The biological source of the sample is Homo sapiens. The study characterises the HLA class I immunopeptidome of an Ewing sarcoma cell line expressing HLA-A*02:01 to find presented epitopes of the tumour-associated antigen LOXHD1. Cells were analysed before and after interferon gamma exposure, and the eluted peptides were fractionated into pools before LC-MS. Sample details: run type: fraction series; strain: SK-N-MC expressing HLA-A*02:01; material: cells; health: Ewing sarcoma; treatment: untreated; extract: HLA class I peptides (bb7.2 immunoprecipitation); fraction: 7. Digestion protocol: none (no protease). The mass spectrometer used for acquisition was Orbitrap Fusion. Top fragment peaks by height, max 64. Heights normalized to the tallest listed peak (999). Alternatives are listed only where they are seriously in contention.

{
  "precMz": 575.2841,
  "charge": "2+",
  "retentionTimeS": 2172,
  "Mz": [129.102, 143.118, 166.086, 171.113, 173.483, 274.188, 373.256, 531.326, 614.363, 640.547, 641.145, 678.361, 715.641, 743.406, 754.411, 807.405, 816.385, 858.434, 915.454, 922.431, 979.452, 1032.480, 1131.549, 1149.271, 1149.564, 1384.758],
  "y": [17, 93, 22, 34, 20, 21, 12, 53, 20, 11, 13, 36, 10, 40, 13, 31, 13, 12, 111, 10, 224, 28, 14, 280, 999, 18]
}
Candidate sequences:
* AVGDEM(ox)GTVRV (firm, 99%)
Mods: oxidation on M6
Intensity explained: 80%
Bonds covered: 8 of 10
Explained peaks: 1149.564 -> precursor; 979.452 -> y9; 915.454 -> y9-64; 143.118 -> a2; 531.326 -> y5; 743.406 -> y7-64; 678.361 -> y6; 171.113 -> b2; 807.405 -> y7; 1032.480 -> b10; 274.188 -> y2; 614.363 -> y6-64; 373.256 -> y3; 858.434 -> y8-64; 922.431 -> y8